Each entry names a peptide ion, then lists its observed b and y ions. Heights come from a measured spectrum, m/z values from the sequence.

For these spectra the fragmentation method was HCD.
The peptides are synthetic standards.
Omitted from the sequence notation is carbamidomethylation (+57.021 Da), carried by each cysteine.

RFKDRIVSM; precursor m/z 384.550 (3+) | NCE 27
  {501.7958, 100} "b8^2"
  {458.2798, 90} "b7^2"
  {150.0583, 73} "y1"
  {352.2036, 36} "b5^2"
  {237.0903, 35} "y2"
  {408.7456, 30} "b6^2"
  {547.2987, 8} "b4"
  {720.3709, 4} "y6"
  {304.1768, 4} "b2"
  {605.3439, 3} "y5"
  {274.1530, 2} "b4^2"

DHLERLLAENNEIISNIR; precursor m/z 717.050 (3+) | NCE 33
  {602.3621, 100} "y5"
  {253.0931, 74} "b2"
  {715.4461, 64} "y6"
  {489.2780, 52} "y4"
  {949.0287, 33} "y16^2"
  {717.8522, 25} "b12^2"
  {844.4887, 25} "y7"
  {596.3094, 23} "b10^2"
  {539.2880, 21} "b9^2"
  {653.3309, 20} "b11^2"
  {877.4890, 18} "b7"
  {382.7061, 18} "b6^2"
  {474.7667, 18} "b8^2"
  {892.4867, 17} "y15^2"
  {439.2481, 16} "b7^2"
  {366.1772, 13} "b3"
  {1077.5687, 13} "b9"
  {948.5261, 13} "b8"
  {175.1190, 12} "y1"
  {958.5316, 12} "y8"
  {326.1641, 10} "b5^2"
  {764.4050, 9} "b6"
  {1072.5746, 9} "y9"
  {1191.6117, 6} "b10"
  {651.3209, 6} "b5"
  {402.2459, 6} "y3"
  {827.9654, 5} "y14^2"
  {1272.6543, 4} "y11"
  {1201.6172, 4} "y10"
  {495.2198, 3} "b4"
  {288.2030, 2} "y2"
  {1434.6971, 2} "b12"
  {774.3943, 2} "b13^2"
  {1305.6545, 1} "b11"
  {301.6847, 1} "y5^2"

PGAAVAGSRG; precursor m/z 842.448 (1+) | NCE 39
  {297.1557, 100} "b4"
  {226.1186, 47} "b3"
  {396.2242, 25} "b5"
  {155.0815, 16} "b2"
  {467.2613, 8} "b6"
  {767.4158, 7} "b9"
  {376.1939, 5} "y4"
  {447.2310, 5} "y5"

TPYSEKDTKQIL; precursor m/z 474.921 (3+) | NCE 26
  {661.3535, 100} "y11^2"
  {612.8271, 92} "y10^2"
  {132.1019, 91} "y1"
  {199.1077, 49} "b2"
  {589.7880, 45} "b10^2"
  {531.2955, 38} "y9^2"
  {646.3301, 35} "b11^2"
  {245.1860, 28} "y2"
  {602.3872, 18} "y5"
  {717.4141, 17} "y6"
  {525.7587, 16} "b9^2"
  {411.1874, 10} "b7^2"
  {362.1711, 9} "b3"
  {501.3395, 8} "y4"
  {449.2031, 7} "b4"
  {821.3676, 7} "b7"
  {1061.5837, 6} "y9"
  {373.2445, 6} "y3"
  {706.3406, 6} "b6"
  {423.2582, 5} "y7^2"
  {487.7795, 5} "y8^2"
  {578.2457, 4} "b5"
  {845.5091, 4} "y7"
  {1050.5103, 4} "b9"
  {974.5517, 3} "y8"
  {461.7113, 2} "b8^2"
  {359.2107, 2} "y6^2"
  {1224.6471, 2} "y10"

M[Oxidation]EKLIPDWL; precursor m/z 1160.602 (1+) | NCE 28
  {631.3484, 100} "b5"
  {518.2643, 39} "b4"
  {530.2609, 16} "y4"
  {405.1802, 10} "b3"
  {843.4280, 8} "b7"
  {643.3450, 7} "y5"
  {1029.5073, 7} "b8"
  {277.0853, 5} "b2"
  {884.5240, 4} "y7"
  {318.1812, 2} "y2"
  {728.4011, 2} "b6"

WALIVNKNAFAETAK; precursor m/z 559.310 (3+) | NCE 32
  {258.1237, 100} "b2"
  {709.9037, 83} "y13^2"
  {745.4223, 77} "y14^2"
  {653.3617, 68} "y12^2"
  {596.8196, 60} "y11^2"
  {147.1128, 49} "y1"
  {851.4258, 48} "y8"
  {737.3828, 45} "y7"
  {666.3457, 41} "y6"
  {547.2855, 38} "y10^2"
  {371.2078, 35} "b3"
  {519.2773, 35} "y5"
  {319.1976, 29} "y3"
  {1093.5636, 20} "y10"
  {490.2640, 17} "y9^2"
  {218.1499, 15} "y2"
  {979.5208, 13} "y9"
  {448.2402, 13} "y4"
  {1192.6321, 12} "y11"
  {765.4092, 8} "b14^2"
  {369.1951, 4} "y7^2"
  {470.2742, 4} "b8^2"
  {333.6765, 4} "y6^2"

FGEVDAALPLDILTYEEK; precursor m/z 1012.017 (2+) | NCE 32
  {1220.6409, 100} "y10"
  {334.1397, 99} "b3"
  {205.0972, 52} "b2"
  {669.3090, 49} "y5"
  {782.3931, 26} "y6"
  {568.2613, 25} "y4"
  {1333.7250, 22} "y11"
  {433.2082, 20} "b4"
  {895.4771, 19} "y7"
  {690.3093, 18} "b7"
  {1013.5302, 14} "b10"
  {548.2351, 13} "b5"
  {619.2722, 11} "b6"
  {276.1554, 10} "y2"
  {1404.7621, 9} "y12"
  {803.3934, 8} "b8"
  {1010.5041, 7} "y8"
  {147.1128, 7} "y1"
  {1590.8262, 6} "y14"
  {1475.7992, 5} "y13"
  {1123.5881, 5} "y9"

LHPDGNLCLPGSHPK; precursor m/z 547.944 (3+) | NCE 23
  {622.3307, 100} "y6"
  {696.3405, 62} "y13^2"
  {311.6690, 39} "y6^2"
  {251.1503, 26} "b2"
  {907.4091, 21} "b8"
  {454.2082, 15} "b8^2"
  {747.3784, 13} "b7"
  {1020.4931, 12} "b9"
  {735.4148, 12} "y7"
  {634.2944, 9} "b6"
  {374.1928, 7} "b7^2"
  {244.1656, 5} "y2"
  {510.7502, 5} "b9^2"
  {525.2780, 5} "y5"
  {895.4454, 4} "y8"
  {368.2110, 4} "y7^2"
  {699.8328, 2} "b13^2"
  {590.3006, 2} "y11^2"
  {448.2263, 1} "y8^2"
  {468.2565, 1} "y4"
  {504.7684, 1} "y9^2"
  {559.2766, 1} "b10^2"
  {647.8141, 1} "y12^2"
  {381.2245, 1} "y3"
  {317.6508, 1} "b6^2"
  {463.2299, 1} "b4"
  {147.1128, 1} "y1"

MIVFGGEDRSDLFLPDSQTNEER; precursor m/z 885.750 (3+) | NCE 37
  {1075.4651, 100} "y9"
  {863.3854, 98} "y7"
  {245.1318, 87} "b2"
  {175.1190, 44} "y1"
  {1207.5413, 44} "b11"
  {978.4123, 36} "y8"
  {304.1616, 25} "y2"
  {1320.6252, 19} "b12"
  {648.2947, 19} "y5"
  {344.2002, 17} "b3"
  {1156.5249, 14} "y20^2"
  {538.2361, 14} "y9^2"
  {1188.5491, 11} "y10"
  {1467.6937, 10} "b13"
  {547.2471, 10} "y4"
  {776.3533, 8} "y6"

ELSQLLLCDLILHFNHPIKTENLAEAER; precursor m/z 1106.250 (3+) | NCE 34
  {1370.7274, 100} "y12"
  {1371.7360, 96} "b23^2"
  {953.4819, 53} "y16^2"
  {243.1339, 51} "b2"
  {175.1190, 48} "y1"
  {571.3086, 43} "b5"
  {458.2245, 42} "b4"
  {1032.4956, 33} "y9"
  {1317.1788, 32} "y22^2"
  {1260.6368, 32} "y21^2"
  {375.1987, 29} "y3"
  {1160.5906, 28} "y10"
  {1507.7864, 27} "y13"
  {802.4053, 25} "y7"
  {1373.7209, 24} "y23^2"
  {1123.1080, 23} "y19^2"
  {1010.0240, 22} "y17^2"
  {1066.5660, 19} "y18^2"
  {1621.8292, 18} "y14"
  {931.4479, 15} "y8"
  {575.2784, 15} "y5"
  {884.9525, 15} "y15^2"
  {684.3926, 14} "b6"
  {685.8674, 11} "y12^2"
  {1768.8977, 10} "y15"
  {1430.2629, 10} "y24^2"
  {504.2412, 10} "y4"
  {1273.6747, 9} "y11"
  {688.3624, 7} "y6"
  {754.3968, 7} "y13^2"
  {811.4183, 6} "y14^2"
  {580.7990, 5} "y10^2"

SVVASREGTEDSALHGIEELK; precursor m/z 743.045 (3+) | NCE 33
  {688.3876, 100} "y6"
  {984.4689, 97} "b19^2"
  {825.4465, 96} "y7"
  {1021.0134, 91} "y19^2"
  {187.1077, 86} "b2"
  {260.1969, 77} "y2"
  {413.2269, 74} "y7^2"
  {971.4792, 66} "y18^2"
  {147.1128, 60} "y1"
  {1402.6809, 57} "b14"
  {1131.5277, 52} "b11"
  {798.8843, 50} "b16^2"
  {919.9476, 47} "b18^2"
  {1289.5968, 37} "b13"
  {566.2675, 36} "b11^2"
  {770.3735, 31} "b15^2"
  {286.1761, 29} "b3"
  {548.8035, 29} "y10^2"
  {855.4263, 23} "b17^2"
  {1041.0109, 22} "b20^2"
  {938.5306, 20} "y8"
  {935.9607, 19} "y17^2"
  {518.2820, 18} "y4"
  {469.7689, 17} "y8^2"
  {389.2395, 16} "y3"
  {1016.5007, 14} "b10"
  {1218.5597, 14} "b12"
  {892.4447, 13} "y16^2"
  {1096.5997, 11} "y10"
  {631.3661, 11} "y5"
  {887.4581, 11} "b9"
  {609.7835, 9} "b12^2"
  {505.2875, 8} "y9^2"
  {1009.5677, 7} "y9"
  {729.3890, 4} "b7"
  {786.4105, 4} "b8"
  {357.2133, 3} "b4"
  {600.3464, 3} "b6"